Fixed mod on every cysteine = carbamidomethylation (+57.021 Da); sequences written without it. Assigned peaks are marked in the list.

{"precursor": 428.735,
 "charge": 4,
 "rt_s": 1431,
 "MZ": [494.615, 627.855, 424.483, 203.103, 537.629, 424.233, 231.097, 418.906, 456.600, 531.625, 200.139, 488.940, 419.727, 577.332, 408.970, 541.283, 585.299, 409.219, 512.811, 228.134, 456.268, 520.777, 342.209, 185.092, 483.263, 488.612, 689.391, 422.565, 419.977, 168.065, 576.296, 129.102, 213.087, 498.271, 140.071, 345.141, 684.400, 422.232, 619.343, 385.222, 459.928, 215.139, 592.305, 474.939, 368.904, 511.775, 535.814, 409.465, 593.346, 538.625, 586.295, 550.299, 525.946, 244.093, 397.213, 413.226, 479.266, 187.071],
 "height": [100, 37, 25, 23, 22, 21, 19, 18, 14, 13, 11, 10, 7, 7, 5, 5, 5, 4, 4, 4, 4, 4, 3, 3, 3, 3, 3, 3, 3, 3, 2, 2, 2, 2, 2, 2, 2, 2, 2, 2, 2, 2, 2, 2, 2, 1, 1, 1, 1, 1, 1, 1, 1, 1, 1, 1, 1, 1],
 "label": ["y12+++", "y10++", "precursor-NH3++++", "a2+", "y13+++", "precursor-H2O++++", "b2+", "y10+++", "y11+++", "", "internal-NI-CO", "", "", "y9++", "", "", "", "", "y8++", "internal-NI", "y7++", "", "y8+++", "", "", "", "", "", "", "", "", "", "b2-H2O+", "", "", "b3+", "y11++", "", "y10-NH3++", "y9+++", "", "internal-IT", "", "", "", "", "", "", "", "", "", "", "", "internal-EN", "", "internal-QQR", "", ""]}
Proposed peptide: TENITEIAQQRRPR (high, 99%)
Matched intensity: 76%
Bond coverage: 7 of 13
Precursor neutral mass: 1710.911 Da

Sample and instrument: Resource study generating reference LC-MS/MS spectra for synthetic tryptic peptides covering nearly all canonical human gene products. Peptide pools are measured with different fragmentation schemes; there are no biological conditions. Sample details: run type: standard. Fragmentation technique: HCD. The sample consists of synthetic peptides.